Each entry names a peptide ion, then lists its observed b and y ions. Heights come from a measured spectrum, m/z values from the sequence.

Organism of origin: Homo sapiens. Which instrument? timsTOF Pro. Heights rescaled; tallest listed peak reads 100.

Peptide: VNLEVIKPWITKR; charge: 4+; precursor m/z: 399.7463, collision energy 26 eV
    303.2139;67 <y2>
    400.7425;66 <y6^2>
    404.2616;77 <y3>
    517.3456;58 <y4>
    703.4250;28 <y5>
    800.4777;100 <y6>
    893.5455;18 <b8>
    928.5727;10 <y7>
    1041.6567;7 <y8>

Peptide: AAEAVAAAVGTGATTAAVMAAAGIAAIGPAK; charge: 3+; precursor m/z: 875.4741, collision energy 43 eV
    343.1612;93 <b4>
    372.2242;58 <y4>
    442.2296;68 <b5>
    485.3082;63 <y5>
    513.2667;59 <b6>
    556.3453;25 <y6>
    584.3038;65 <b7>
    627.3824;87 <y7>
    655.3409;100 <b8>
    754.4094;90 <b9>
    797.4880;50 <y9>
    811.4308;91 <b10>
    939.5622;10 <y11>
    1010.5993;63 <y12>

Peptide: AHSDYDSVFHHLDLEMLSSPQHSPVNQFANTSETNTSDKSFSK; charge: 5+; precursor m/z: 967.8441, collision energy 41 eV
    296.1353;88 <b3>
    381.2133;54 <y3>
    468.2453;69 <y4>
    596.3402;61 <y5>
    648.7733;52 <b11^2>
    665.8097;17 <y12^2>
    689.2526;59 <b6>
    705.3153;23 <b12^2>
    762.8287;66 <b13^2>
    773.3550;42 <y14^2>
    798.3992;23 <y7>
    819.3708;43 <b14^2>
    882.4078;7 <y16^2>
    883.8921;36 <b15^2>
    899.4469;50 <y8>
    946.4371;70 <y17^2>
    949.4124;45 <b16^2>
    1005.9543;35 <b17^2>
    1013.4898;100 <y9>
    1022.4214;42 <b9>
    1049.4703;23 <b18^2>
    1092.9863;33 <b19^2>
    1101.5190;41 <y20^2>
    1159.4803;33 <b10>
    1213.5646;33 <y22^2>
    1296.5392;8 <b11>
    1317.5875;47 <b23^2>
    1369.6362;85 <y25^2>
    1431.6598;30 <y13>
    1637.7343;7 <b14>

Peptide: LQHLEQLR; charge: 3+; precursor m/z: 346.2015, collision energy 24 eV
    398.2272;41 <y6^2>
    416.2616;34 <y3>
    545.3042;100 <y4>
    658.3882;71 <y5>
    795.4471;23 <y6>

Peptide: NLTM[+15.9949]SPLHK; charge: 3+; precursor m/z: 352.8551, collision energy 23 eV
    284.1717;100 <y2>
    364.6916;60 <y6^2>
    397.2558;70 <y3>
    415.2155;94 <y7^2>
    494.3085;100 <y4>
    581.3406;54 <y5>
    728.3760;44 <y6>

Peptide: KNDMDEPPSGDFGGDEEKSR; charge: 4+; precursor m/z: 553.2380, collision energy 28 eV
    262.1510;44 <y2>
    324.6692;86 <y5^2>
    358.1721;58 <b3>
    415.6711;35 <b7^2>
    439.2041;83 <y8^2>
    489.2126;53 <b4>
    512.7383;82 <y9^2>
    519.2885;53 <y4>
    570.2518;49 <y10^2>
    598.7626;58 <y11^2>
    604.2396;40 <b5>
    642.2786;42 <y12^2>
    648.3311;58 <y5>
    690.8049;100 <y13^2>
    733.2821;62 <b6>
    739.3313;53 <y14^2>
    763.3581;47 <y6>
    803.8526;51 <y15^2>
    820.3795;49 <y7>
    830.3349;74 <b7>
    877.4010;41 <y8>
    984.3998;40 <y18^2>
    1024.4694;34 <y9>
    1139.4963;29 <y10>

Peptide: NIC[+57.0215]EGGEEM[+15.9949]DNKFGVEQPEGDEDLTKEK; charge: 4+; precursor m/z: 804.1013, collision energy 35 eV
    388.1649;58 <b3>
    517.2075;91 <b4>
    618.3821;58 <y5>
    630.8013;100 <y11^2>
    733.4091;45 <y6>
    862.4517;34 <y7>
    910.9311;56 <y16^2>
    1034.5000;9 <y9>
    1089.5134;73 <y19^2>
    1163.5426;26 <y10>
    1260.5955;45 <y11>
    1320.5845;76 <y23^2>

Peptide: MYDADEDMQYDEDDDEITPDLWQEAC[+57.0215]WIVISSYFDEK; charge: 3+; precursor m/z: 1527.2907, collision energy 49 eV
    276.1554;92 <y2>
    391.1823;70 <y3>
    701.3141;85 <y5>
    788.3461;100 <y6>
    840.2716;20 <b7>
    875.3781;88 <y7>
    988.4622;55 <y8>
    1087.5168;14 <y17^2>
    1087.5306;64 <y9>

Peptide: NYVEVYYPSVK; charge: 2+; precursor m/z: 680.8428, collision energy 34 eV
    278.1135;90 <b2>
    333.2133;39 <y3>
    377.1819;48 <b3>
    430.2660;100 <y4>
    506.2245;56 <b4>
    593.3293;46 <y5>
    605.2930;32 <b5>
    756.3926;22 <y6>
    855.4611;11 <y7>
    984.5037;40 <y8>
    1083.5721;81 <y9>

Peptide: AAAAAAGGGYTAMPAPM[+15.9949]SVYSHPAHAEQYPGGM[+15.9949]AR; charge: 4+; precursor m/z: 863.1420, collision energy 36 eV
    356.1928;45 <b5>
    393.1915;100 <y3>
    427.2299;37 <b6>
    604.2872;35 <y6>
    700.8224;92 <y13^2>
    767.3505;24 <y7>
    862.4053;62 <b11>
    1193.5388;71 <y22^2>

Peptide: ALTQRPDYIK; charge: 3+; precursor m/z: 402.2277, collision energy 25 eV
    260.1969;43 <y2>
    423.2602;23 <y3>
    460.2534;30 <y7^2>
    473.2431;87 <b8^2>
    510.7773;100 <y8^2>
    567.3193;54 <y9^2>
    635.3399;31 <y5>
    782.4155;45 <b7>
    791.4410;33 <y6>
    919.4996;26 <y7>
    1020.5473;28 <y8>

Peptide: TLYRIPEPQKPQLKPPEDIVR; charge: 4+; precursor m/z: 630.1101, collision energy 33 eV
    364.7005;66 <y6^2>
    372.7238;33 <b6^2>
    387.2714;47 <y3>
    413.2269;100 <y7^2>
    437.2451;53 <b7^2>
    477.2744;26 <y8^2>
    485.7715;44 <b8^2>
    502.2984;31 <y4>
    533.8164;45 <y9^2>
    534.3035;51 <b4>
    631.3409;43 <y5>
    646.3721;44 <y11^2>
    647.3875;31 <b5>
    662.3746;49 <b11^2>
    710.4196;42 <y12^2>
    726.4039;57 <b12^2>
    728.3937;88 <y6>
    782.9459;41 <b13^2>
    822.9752;27 <y14^2>
    825.4465;25 <y7>
    846.9934;60 <b14^2>
    873.4829;38 <b7>
    887.4965;33 <y15^2>
    953.5414;36 <y8>
    1066.6255;31 <y9>
    1070.6155;5 <y18^2>
    1098.5942;15 <b9>

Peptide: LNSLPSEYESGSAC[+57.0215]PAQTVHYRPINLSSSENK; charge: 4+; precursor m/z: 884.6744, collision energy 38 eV
    228.1343;44 <b2>
    261.1557;34 <y2>
    315.1663;54 <b3>
    428.2504;100 <b4>
    564.2624;33 <y5>
    612.3351;47 <b6>
    651.2944;30 <y6>
    764.3785;34 <y7>
    772.8944;28 <y13^2>
    822.4286;38 <y14^2>
    872.9525;59 <y15^2>
    936.9818;40 <y16^2>
    972.5003;29 <y17^2>
    1021.0267;39 <y18^2>
    1088.5582;11 <y10>
    1146.5155;6 <b21^2>
    1180.0765;43 <y21^2>
    1316.6246;39 <y24^2>